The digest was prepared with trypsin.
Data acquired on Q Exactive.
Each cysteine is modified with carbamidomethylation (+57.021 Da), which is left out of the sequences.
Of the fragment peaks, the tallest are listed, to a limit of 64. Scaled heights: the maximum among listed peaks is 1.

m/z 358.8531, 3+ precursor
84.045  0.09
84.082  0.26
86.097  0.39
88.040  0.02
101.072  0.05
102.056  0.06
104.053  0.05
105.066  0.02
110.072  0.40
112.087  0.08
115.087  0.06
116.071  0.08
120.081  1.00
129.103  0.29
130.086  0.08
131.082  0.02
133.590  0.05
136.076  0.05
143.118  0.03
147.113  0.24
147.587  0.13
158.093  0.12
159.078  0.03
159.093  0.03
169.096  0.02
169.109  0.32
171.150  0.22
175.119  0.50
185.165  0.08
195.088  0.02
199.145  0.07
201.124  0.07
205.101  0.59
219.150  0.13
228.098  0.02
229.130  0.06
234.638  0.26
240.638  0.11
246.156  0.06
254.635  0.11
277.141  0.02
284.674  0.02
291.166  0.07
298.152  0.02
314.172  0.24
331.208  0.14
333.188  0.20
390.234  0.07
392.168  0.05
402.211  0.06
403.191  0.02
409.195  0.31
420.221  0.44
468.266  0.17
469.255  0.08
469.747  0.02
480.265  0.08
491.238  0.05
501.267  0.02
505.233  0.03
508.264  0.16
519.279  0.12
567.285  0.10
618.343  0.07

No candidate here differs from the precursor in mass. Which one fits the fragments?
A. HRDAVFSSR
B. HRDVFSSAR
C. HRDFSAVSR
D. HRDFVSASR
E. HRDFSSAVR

Selected: B, HRDVFSSAR. Matched fragment ions of the b and y series: 5 for A, 10 for B, 6 for C, 8 for D and 6 for E.

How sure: 99%
Fragment assignments: 88.040 [immonium D]; 110.072 [immonium H]; 112.087 [immonium R-NH3]; 120.081 [immonium F]; 131.082 [int(SA-CO)]; 147.587 [b2²⁺]; 158.093 [y1-NH3]; 159.078 [int(SA)]; 175.119 [y1]; 205.101 [b3²⁺]; 229.130 [y2-NH3]; 246.156 [y2]; 254.635 [b4²⁺]; 277.141 [b2-NH3]; 333.188 [y3]; 392.168 [b3-NH3]; 402.211 [y4-H2O]; 403.191 [y4-NH3]; 409.195 [b3]; 420.221 [y4]; 480.265 [a4]; 491.238 [b4-NH3]; 508.264 [b4]; 567.285 [y5]